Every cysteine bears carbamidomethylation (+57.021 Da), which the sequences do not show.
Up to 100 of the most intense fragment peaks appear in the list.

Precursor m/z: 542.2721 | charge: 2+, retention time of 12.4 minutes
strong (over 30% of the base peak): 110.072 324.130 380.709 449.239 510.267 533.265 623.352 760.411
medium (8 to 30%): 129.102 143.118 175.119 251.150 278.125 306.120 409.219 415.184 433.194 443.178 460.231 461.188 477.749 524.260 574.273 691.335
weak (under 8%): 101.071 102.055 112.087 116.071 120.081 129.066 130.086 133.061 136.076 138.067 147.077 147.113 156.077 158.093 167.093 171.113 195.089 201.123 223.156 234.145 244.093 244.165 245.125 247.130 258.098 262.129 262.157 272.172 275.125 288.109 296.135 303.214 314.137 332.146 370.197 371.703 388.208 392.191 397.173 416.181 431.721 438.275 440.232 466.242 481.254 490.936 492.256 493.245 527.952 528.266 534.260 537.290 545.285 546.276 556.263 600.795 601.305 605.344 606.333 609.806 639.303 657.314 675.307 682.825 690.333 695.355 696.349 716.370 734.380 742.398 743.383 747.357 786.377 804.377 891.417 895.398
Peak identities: 175.119 = y1; 409.219 = y3; 510.267 = y4; 623.352 = y5; 760.411 = y6; 380.709 = y6++; 449.239 = y7++; 477.749 = y8++; 324.130 = b3; 461.188 = b4; 574.273 = b5; 158.093 = y1-NH3; 245.125 = y2-NH3; 392.191 = y3-NH3; 492.256 = y4-H2O; 493.245 = y4-NH3; 605.344 = y5-H2O; 742.398 = y6-H2O; 743.383 = y6-NH3; 371.703 = y6-H2O++; 440.232 = y7-H2O++; 306.120 = b3-H2O; 443.178 = b4-H2O; 556.263 = b5-H2O; 657.314 = b6-H2O; 804.377 = b7-H2O; 891.417 = b8-H2O; 102.055 = a1; 296.135 = a3; 433.194 = a4; 546.276 = a5; 533.265 = precursor-H2O++; 167.093 = internal GH-CO; 195.089 = internal GH; 223.156 = internal HI-CO; 247.130 = internal HH-CO; 251.150 = internal HI; 275.125 = internal HH; 332.146 = internal GHH; 388.208 = internal HHI; 110.072 = H immonium; 112.087 = R-NH3 immonium; 120.081 = F immonium
Peptide matches: {"EGHHITFSR": "very strong, 99%"}
Elemental formula: C47H70N16O14
Error: +3.6 ppm
Cleavages seen: 7 of 8
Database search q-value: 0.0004
Taxon: Homo sapiens
Order not shown by the fragments: F7-S8

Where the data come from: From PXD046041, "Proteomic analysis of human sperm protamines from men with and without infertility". Origin (species): Homo sapiens. Sample details: material: sperm; extract: acid-extracted protamines, gel bands of protamine 1 and 2. Enzymatic digestion was performed using trypsin. Acquisition was done on Orbitrap Fusion Lumos.